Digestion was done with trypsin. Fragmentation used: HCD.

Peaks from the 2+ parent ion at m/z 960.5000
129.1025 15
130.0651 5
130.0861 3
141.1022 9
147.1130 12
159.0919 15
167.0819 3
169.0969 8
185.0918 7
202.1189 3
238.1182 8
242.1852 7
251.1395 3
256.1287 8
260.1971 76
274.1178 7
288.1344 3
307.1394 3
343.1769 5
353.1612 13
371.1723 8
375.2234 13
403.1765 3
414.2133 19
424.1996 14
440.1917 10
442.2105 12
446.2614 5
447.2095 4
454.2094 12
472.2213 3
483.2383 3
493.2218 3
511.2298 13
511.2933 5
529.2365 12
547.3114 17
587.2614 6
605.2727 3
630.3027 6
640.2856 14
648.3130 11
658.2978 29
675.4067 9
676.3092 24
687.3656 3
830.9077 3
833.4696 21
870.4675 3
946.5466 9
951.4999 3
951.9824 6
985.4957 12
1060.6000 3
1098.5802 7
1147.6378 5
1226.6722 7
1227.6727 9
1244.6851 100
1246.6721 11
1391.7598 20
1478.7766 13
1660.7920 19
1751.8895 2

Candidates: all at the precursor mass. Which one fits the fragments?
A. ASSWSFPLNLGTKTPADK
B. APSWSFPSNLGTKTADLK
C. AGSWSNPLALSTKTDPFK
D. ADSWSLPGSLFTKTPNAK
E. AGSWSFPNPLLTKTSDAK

APSWSFPSNLGTKTADLK (B). In terms of matched b and y ions, the counts are 1 for A, 21 for B, 1 for C, 1 for D and 1 for E.

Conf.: 99%
Peaks accounted for: 129.1025: y1-18, 130.0861: y1-17, 141.1022: a2, 147.1130: y1, 159.0919: imm. W, 167.0819: internal-PS-18, 169.0969: b2, 185.0918: internal-PS, 238.1182: b3-18, 242.1852: y2-18, 256.1287: b3, 260.1971: y2, 274.1178: internal-SW, 353.1612: internal-PSW-18, 371.1723: internal-PSW, 375.2234: y3, 414.2133: a4, 424.1996: b4-18, 442.2105: b4, 446.2614: y4, 511.2298: b5-18, 529.2365: b5, 547.3114: y5, 605.2727: internal-PSWSF, 648.3130: a6, 658.2978: b6-18, 675.4067: y6, 676.3092: b6, 687.3656: y13-18^2+, 830.9077: b16^2+, 833.4696: y8, 946.5466: y9, 951.4999: p-18^2+, 951.9824: p-17^2+, 1060.6000: y10, 1147.6378: y11, 1226.6722: y12-18, 1227.6727: y12-17, 1244.6851: y12, 1391.7598: y13, 1478.7766: y14, 1660.7920: b16, 1751.8895: y16